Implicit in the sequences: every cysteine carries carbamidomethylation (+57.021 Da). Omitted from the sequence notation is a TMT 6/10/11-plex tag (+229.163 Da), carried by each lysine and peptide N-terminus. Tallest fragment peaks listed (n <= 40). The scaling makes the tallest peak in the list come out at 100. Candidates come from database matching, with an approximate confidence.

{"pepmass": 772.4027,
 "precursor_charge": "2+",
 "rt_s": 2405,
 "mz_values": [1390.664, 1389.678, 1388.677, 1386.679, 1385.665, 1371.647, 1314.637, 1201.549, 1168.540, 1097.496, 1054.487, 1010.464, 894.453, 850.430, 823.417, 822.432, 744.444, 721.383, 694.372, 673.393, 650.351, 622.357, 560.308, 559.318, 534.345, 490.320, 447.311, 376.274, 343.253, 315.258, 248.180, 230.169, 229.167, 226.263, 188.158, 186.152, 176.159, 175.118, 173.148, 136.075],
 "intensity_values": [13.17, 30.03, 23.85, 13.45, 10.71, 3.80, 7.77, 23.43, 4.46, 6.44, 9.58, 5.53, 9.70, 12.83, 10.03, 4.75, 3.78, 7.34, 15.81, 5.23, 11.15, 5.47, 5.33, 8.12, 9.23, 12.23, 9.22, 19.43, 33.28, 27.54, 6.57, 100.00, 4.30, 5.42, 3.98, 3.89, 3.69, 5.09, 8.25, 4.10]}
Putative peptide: IFCAECSAK
Probability correct: 99%
Monoisotopic mass: 1542.7940 Da
Precursor mass error: -2.1 ppm
Share of listed intensity explained: 66%
Backbone bonds with an ion: 8 of 8
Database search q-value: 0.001
Source protein: Early endosome antigen 1 (EEA1, Q15075)
Location: 1380-1388
Observed mass: 1542.791 Da
Explained peaks:
| m/z | ion |
|---|---|
| 230.169 | intact tag |
| 315.258 | a1 |
| 343.253 | b1 |
| 376.274 | y1 |
| 447.311 | y2 |
| 490.320 | b2 |
| 534.345 | y3 |
| 622.357 | a3 |
| 650.351 | b3 |
| 694.372 | y4 |
| 721.383 | b4 |
| 822.432 | a5 |
| 823.417 | y5 |
| 850.430 | b5 |
| 894.453 | y6 |
| 1010.464 | b6 |
| 1054.487 | y7 |
| 1097.496 | b7 |
| 1168.540 | b8 |
| 1201.549 | y8 |

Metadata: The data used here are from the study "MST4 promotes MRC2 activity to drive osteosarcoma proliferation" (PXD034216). Sample from Homo sapiens. The sample: strain: SaOS-2; material: osteosarcoma cells; tmt mix: MST4 overexpression and empty vector control, three replicates each. Peptides were produced with trypsin as the protease. Setup: Orbitrap Fusion, HCD.